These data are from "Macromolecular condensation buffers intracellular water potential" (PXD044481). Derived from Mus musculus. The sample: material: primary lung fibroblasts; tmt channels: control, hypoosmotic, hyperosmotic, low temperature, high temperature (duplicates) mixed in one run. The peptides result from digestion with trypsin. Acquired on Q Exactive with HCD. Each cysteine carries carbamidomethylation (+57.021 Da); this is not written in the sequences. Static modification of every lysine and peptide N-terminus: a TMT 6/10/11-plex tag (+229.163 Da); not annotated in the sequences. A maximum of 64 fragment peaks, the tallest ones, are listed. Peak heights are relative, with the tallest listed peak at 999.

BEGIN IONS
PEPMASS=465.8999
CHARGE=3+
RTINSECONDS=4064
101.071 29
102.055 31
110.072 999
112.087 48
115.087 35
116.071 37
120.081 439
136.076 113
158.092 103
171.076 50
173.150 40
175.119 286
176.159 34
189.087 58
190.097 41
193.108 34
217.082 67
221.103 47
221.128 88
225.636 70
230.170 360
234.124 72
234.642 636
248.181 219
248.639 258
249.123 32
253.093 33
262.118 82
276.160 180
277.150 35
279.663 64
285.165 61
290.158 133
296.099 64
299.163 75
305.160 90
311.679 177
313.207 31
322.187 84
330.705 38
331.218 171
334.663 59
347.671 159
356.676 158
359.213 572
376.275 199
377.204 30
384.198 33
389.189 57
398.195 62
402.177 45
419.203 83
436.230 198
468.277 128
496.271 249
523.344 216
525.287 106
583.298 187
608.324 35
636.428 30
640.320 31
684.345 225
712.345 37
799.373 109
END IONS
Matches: {"EHTDTFNFR": "very strong, 99%"}
Mods: only the fixed ones | Molecular formula: C59[13C]4H91N16[15N]O19 | Theoretical neutral mass: 1394.6782 Da | Precursor mass error: -0.2 ppm | Bonds covered: 8 of 8 | Protein: Prostaglandin F2 receptor negative regulator (Ptgfrn, Q9WV91) | Precursor neutral mass: 1394.678 Da | Stretches of unproven order: none
Fragment annotation: 102.055 immonium E | 110.072 immonium H | 112.087 immonium R-NH3 | 120.081 immonium F | 158.092 y1-NH3 | 175.119 y1 | 189.087 internal TD-CO | 217.082 internal TD | 221.128 internal TF-CO | 230.170 whole tag | 234.124 internal FN-CO | 248.639 b2^2 | 249.123 internal TF | 262.118 internal FN | 290.158 b3-H2O^2 | 299.163 b3^2 | 305.160 y2-NH3 | 322.187 y2 | 331.218 a1 | 347.671 b4-H2O^2 | 356.676 b4^2 | 359.213 b1 | 398.195 b5-H2O^2 | 419.203 y3-NH3 | 436.230 y3 | 468.277 a2 | 496.271 b2 | 583.298 y4 | 684.345 y5 | 712.345 b4 | 799.373 y6